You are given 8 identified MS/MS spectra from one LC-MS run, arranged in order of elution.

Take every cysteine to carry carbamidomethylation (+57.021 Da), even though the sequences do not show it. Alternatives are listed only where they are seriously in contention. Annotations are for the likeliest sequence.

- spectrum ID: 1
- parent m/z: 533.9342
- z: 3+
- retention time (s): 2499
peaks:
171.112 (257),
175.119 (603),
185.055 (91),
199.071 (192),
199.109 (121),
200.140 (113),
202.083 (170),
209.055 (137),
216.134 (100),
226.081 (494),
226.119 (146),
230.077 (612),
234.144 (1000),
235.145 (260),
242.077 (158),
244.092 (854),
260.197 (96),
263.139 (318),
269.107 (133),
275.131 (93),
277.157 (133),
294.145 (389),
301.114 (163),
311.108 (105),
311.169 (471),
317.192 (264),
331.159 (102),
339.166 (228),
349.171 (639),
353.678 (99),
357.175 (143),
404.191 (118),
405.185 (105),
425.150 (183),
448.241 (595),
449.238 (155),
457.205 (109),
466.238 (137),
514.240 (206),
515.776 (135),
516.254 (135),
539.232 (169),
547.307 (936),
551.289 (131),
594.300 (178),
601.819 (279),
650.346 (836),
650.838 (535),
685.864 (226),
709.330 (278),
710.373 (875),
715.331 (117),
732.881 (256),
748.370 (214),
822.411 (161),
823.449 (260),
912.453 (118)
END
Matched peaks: 175.119 [y1], 202.083 [a2], 230.077 [b2], 301.114 [b3], 317.192 [y3], 515.776 [y9 2+], 516.254 [internal-RPFD], 551.289 [y10 2+], 601.819 [y11 2+], 650.346 [y12 2+], 685.864 [y13 2+]
Rank 1: NDAPTATPRPFDAAR
Chance of being right: 99%
Molecular formula: C68H106N22O23
Precursor error: +0.4 ppm
Share of listed intensity explained: 22%
Bond coverage: 7 of 14
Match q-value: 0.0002
Protein: 3-oxoacyl-(Acyl carrier protein) synthase II (fabB, Q1LF19)
Precursor neutral mass: 1598.781 Da

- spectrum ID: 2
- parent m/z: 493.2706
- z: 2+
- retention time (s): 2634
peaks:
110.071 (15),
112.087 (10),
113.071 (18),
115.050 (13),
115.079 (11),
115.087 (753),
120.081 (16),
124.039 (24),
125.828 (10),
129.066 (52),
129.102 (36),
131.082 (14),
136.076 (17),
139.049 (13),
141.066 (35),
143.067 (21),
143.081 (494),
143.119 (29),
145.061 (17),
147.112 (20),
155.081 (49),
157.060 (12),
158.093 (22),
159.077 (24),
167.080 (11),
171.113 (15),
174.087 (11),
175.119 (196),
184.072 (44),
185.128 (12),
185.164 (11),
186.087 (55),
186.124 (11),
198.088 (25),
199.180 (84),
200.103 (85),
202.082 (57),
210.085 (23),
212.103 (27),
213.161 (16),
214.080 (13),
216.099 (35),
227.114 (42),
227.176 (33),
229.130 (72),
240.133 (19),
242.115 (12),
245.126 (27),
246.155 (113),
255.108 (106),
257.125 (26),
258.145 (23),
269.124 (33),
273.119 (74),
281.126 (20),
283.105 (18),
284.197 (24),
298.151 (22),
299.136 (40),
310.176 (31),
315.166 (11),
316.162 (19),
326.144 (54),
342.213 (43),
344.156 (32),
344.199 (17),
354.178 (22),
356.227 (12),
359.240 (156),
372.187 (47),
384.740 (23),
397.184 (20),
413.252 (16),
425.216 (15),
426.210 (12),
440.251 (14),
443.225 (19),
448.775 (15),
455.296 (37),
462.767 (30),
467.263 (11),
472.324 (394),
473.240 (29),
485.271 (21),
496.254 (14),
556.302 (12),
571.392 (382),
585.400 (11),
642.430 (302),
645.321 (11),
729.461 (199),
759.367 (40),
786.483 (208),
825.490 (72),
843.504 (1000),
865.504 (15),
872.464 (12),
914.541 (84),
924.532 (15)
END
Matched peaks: 129.102 [y1-H2O], 136.076 [imm Y], 147.112 [y1], 199.180 [a2], 227.176 [b2], 310.176 [y2], 473.240 [y3], 645.321 [y5], 759.367 [y6]
Rank 1: LLNTAYYK
Chance of being right: 90%
Molecular formula: C47H72N10O13
Precursor error: -1.4 ppm
Share of listed intensity explained: 5%
Bond coverage: 5 of 7
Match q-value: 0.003
Protein: Glutathione-binding protein GsiB (dppA1b, Q1LNI5)
Precursor neutral mass: 984.527 Da
Another precursor seems to contribute: AAGGSAVLLAR [z=2] - 143.081 [b2], 175.119 [y1], 200.103 [b3], 246.155 [y2], 257.125 [b4], 344.156 [b5], 359.240 [y3], 472.324 [y4], 571.392 [y5], 642.430 [y6], 729.461 [y7], 786.483 [y8], 843.504 [y9], 914.541 [y10]

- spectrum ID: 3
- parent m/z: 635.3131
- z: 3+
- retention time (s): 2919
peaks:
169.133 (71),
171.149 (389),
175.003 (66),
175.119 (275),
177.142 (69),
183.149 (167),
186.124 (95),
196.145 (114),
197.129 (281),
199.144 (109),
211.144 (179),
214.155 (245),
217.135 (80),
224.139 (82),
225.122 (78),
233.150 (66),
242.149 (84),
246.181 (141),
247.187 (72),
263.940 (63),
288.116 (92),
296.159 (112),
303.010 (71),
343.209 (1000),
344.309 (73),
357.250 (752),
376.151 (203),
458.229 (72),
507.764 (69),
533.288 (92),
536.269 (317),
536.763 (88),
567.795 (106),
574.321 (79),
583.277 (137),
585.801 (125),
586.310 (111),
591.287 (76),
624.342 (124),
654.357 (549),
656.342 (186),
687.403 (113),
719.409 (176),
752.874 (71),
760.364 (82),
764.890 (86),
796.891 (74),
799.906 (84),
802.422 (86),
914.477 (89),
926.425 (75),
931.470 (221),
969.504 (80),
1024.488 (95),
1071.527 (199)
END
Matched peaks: 175.119 [y1], 214.155 [a2], 224.139 [b2-H2O], 225.122 [b2-NH3], 242.149 [b2], 288.116 [internal-ASE], 296.159 [b3-NH3], 343.209 [y3], 458.229 [y4], 624.342 [b6-H2O], 654.357 [y6], 752.874 [y13 2+]
Rank 1: QLASEIM(+15.99)M(+15.99)EGKPVDPAR
Chance of being right: 90%
Molecular formula: C79H134N22O28S2
Precursor error: -0.2 ppm
Share of listed intensity explained: 32%
Bond coverage: 6 of 16
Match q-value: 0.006
Protein: Acyl-CoA hydratase (paaG, Q1LPR7)
Precursor neutral mass: 1902.917 Da

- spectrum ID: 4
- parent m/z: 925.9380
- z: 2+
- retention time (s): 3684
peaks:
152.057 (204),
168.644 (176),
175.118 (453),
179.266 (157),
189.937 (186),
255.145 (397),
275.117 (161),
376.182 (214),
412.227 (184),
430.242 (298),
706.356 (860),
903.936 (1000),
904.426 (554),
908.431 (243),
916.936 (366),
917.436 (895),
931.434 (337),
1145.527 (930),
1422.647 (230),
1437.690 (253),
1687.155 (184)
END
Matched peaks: 175.118 [y1], 255.145 [y2-NH3], 412.227 [y4-H2O], 430.242 [y4], 706.356 [y6], 916.936 [precursor-H2O 2+], 917.436 [precursor-NH3 2+], 931.434 [b9], 1145.527 [b11]
Rank 1: RGTTASPMEVDFEGTPR
Chance of being right: 90%
Molecular formula: C77H123N23O28S
Precursor error: -0.8 ppm
Share of listed intensity explained: 57%
Bond coverage: 4 of 16
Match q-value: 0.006
Protein: Serine protease (Rmet_0847, Q1LQ43)
Precursor neutral mass: 1849.861 Da

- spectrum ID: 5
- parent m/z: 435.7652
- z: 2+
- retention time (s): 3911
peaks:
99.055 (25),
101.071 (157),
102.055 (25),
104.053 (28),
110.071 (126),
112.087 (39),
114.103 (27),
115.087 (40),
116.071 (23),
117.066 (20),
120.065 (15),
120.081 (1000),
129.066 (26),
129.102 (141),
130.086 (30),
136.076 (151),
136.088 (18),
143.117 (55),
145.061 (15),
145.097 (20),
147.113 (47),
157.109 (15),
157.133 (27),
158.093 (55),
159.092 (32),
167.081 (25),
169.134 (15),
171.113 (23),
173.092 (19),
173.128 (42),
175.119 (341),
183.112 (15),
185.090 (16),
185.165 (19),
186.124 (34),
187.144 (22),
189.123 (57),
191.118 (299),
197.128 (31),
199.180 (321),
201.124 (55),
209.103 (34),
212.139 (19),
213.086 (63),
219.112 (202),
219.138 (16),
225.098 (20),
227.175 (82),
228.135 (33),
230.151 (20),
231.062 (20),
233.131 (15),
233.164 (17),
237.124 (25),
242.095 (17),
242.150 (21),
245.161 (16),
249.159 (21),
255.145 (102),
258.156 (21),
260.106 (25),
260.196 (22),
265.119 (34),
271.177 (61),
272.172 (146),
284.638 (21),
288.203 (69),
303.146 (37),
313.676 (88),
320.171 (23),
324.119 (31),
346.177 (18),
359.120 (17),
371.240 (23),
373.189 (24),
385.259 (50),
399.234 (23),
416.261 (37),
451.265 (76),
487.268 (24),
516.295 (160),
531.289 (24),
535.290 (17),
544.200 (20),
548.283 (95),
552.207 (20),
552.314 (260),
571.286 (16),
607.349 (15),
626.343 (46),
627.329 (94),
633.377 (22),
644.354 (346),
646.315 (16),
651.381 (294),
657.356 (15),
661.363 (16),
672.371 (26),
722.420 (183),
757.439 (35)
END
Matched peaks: 101.071 [imm Q], 104.053 [imm M], 112.087 [imm R-NH3], 157.109 [y1-H2O], 158.093 [y1-NH3], 175.119 [y1], 199.180 [a2], 227.175 [b2], 255.145 [y2-NH3], 272.172 [y2], 373.189 [internal-IQM], 385.259 [y3], 516.295 [y4], 627.329 [y5-NH3], 644.354 [y5], 757.439 [y6]
Rank 1: LIQMLPR
Chance of being right: 99%
Molecular formula: C39H71N11O9S
Precursor error: +0.2 ppm
Share of listed intensity explained: 29%
Bond coverage: 6 of 6
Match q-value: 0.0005
Protein: Short-chain dehydrogenase/reductase SDR (Rmet_1147, Q1LP93)
Precursor neutral mass: 869.516 Da
Another precursor seems to contribute: FAVTYLR [z=2] - 219.112 [b2], 288.203 [y2], 451.265 [y3], 552.314 [y4], 651.381 [y5], 722.420 [y6]

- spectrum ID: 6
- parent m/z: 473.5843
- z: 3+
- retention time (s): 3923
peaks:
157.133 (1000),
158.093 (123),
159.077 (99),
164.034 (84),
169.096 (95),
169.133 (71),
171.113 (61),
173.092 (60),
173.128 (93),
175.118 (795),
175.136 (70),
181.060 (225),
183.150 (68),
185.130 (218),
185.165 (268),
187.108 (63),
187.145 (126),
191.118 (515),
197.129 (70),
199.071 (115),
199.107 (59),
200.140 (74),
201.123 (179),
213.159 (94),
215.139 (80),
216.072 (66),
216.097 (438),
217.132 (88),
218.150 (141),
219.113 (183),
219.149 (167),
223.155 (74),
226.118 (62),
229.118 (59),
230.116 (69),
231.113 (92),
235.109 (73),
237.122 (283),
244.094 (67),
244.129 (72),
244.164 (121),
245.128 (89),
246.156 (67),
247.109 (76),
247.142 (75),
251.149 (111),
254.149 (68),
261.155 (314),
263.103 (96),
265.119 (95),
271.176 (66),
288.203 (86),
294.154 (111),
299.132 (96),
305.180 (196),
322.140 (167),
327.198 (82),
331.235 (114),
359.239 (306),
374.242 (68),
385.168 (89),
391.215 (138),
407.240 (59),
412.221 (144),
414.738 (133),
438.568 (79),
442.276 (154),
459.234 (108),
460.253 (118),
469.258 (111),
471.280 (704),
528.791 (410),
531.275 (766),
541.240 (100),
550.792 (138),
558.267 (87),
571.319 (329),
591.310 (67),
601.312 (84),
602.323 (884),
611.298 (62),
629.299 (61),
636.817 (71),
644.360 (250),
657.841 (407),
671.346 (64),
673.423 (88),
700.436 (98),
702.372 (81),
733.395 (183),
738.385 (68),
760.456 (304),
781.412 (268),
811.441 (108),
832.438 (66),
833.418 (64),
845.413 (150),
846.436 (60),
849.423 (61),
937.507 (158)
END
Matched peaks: 158.093 [y1-NH3], 175.118 [y1], 199.071 [b2-NH3], 216.097 [b2], 271.176 [y2-NH3], 288.203 [y2], 359.239 [y3], 414.738 [y7 2+], 471.280 [y8 2+], 528.791 [y9 2+], 571.319 [y5], 602.323 [y10 2+], 657.841 [y11-NH3 2+], 811.441 [y7-NH3]
Rank 1: SQFDLTRPDALR
Chance of being right: 99%
Molecular formula: C61H99N19O20
Precursor error: -0.2 ppm
Share of listed intensity explained: 30%
Bond coverage: 8 of 11
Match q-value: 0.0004
Protein: dTDP-4-dehydrorhamnose reductase (rfbD, Q1LJR9)
Precursor neutral mass: 1417.731 Da

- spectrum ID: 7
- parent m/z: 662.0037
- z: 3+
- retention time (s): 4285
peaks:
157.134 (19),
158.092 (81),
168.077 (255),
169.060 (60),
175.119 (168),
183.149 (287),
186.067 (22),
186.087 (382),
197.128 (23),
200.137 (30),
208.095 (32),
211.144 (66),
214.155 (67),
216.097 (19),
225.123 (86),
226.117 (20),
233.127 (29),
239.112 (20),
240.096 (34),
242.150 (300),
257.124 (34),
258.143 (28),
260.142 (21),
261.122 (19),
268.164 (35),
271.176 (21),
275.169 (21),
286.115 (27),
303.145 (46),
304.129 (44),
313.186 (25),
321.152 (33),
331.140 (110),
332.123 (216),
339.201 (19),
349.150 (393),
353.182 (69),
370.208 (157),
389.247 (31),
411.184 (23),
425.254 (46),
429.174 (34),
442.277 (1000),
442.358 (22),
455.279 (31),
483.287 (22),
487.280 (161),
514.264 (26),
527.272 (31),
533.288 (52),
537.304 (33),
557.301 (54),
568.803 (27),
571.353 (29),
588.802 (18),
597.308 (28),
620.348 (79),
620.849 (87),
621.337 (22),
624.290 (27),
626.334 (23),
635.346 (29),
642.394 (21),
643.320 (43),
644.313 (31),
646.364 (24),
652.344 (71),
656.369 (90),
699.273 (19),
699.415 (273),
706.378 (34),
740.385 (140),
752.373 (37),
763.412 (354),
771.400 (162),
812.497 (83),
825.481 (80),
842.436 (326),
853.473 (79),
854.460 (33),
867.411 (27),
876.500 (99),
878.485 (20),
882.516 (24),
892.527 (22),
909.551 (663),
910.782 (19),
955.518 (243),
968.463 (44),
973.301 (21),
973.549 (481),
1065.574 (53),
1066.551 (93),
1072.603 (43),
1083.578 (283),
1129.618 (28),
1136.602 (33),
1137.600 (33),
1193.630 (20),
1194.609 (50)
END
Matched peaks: 258.143 [y2-NH3], 275.169 [y2], 527.272 [b4], 537.304 [y4], 626.334 [b5], 740.385 [b6], 853.473 [b7], 867.411 [y7], 968.463 [y8]
Rank 1: RPCIVNIYTDSQYVQK
Chance of being right: 90%
Molecular formula: C87H138N24O27S
Precursor error: +0.4 ppm
Share of listed intensity explained: 5%
Bond coverage: 8 of 15
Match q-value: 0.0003
Protein: Ribonuclease H (rnhA, Q1LL89)
Precursor neutral mass: 1982.989 Da
Another precursor seems to contribute: LQQLADVDPGLR [z=2] - 175.119 [y1], 242.150 [b2], 370.208 [b3], 442.277 [y4], 483.287 [b4], 557.301 [y5], 656.369 [y6], 842.436 [y8], 955.518 [y9], 1083.578 [y10]

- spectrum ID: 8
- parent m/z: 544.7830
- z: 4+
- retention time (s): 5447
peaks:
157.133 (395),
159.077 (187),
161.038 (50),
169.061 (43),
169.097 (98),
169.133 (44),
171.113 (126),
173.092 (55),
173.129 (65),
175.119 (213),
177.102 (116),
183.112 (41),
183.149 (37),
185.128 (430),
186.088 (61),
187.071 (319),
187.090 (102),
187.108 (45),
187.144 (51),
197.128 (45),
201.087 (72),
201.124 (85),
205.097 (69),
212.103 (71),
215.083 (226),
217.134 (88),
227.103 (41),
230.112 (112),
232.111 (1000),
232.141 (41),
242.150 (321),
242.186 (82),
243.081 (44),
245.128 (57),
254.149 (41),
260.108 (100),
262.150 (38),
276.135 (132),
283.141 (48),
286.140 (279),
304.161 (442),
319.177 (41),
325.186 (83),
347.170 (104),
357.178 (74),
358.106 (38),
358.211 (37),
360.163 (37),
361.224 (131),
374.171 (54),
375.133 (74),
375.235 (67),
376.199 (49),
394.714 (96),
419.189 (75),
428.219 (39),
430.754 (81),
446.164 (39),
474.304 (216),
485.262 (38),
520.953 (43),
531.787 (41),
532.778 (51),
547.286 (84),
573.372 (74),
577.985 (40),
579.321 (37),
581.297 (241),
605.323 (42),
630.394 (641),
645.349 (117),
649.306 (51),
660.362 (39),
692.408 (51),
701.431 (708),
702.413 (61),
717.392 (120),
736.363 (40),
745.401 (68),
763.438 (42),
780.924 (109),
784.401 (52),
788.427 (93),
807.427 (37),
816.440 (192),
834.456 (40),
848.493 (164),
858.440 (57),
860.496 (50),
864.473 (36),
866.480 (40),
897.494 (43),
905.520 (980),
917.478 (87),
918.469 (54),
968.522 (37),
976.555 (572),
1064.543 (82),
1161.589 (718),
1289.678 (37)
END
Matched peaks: 175.119 [y1], 212.103 [internal-AAS-H2O], 230.112 [internal-AAS], 232.111 [a2], 260.108 [b2], 286.140 [internal-VDA], 304.161 [y2], 357.178 [internal-DAVA], 374.171 [internal-PFE], 375.133 [b3], 394.714 [y7 2+], 419.189 [y3], 446.164 [b4], 520.953 [y14 3+], 532.778 [y9 2+], 547.286 [y4], 581.297 [y10 2+], 645.349 [y11 2+], 660.362 [y5], 717.392 [y6], 745.401 [y13 2+], 780.924 [y14 2+], 788.427 [y7], 807.427 [y15-H2O 2+], 816.440 [y15 2+], 917.478 [y8], 1064.543 [y9], 1161.589 [y10], 1289.678 [y11]
Rank 1: CVDAVAASLKPFEAGLKDER
Chance of being right: 99%
Molecular formula: C94H154N26O31S
Precursor error: +1.6 ppm
Share of listed intensity explained: 36%
Bond coverage: 17 of 19
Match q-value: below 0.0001
Protein: Fused 3-hydroxybutyryl-CoA epimerase and delta(3)-cis-delta(2)-trans-enoyl-CoA isomerase and enoyl-CoA hydratase 3-hydroxyacyl-CoA dehydrogenase (fadB, Q1LM92)
Precursor neutral mass: 2175.103 Da
Another precursor seems to contribute: IAGFAGVVLSR [z=2] - 185.128 [b2], 242.150 [b3], 262.150 [y2], 375.235 [y3], 474.304 [y4], 573.372 [y5], 630.394 [y6], 701.431 [y7], 905.520 [y9], 976.555 [y10]

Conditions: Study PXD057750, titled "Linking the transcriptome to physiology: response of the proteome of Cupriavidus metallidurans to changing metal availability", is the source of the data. Sampled organism(s): Cupriavidus metallidurans CH34. Recorded for this sample: medium: Tris-buffered mineral salt medium with sodium gluconate. Digestion of the proteins employed trypsin. Data were collected with HCD fragmentation on Orbitrap Exploris 480.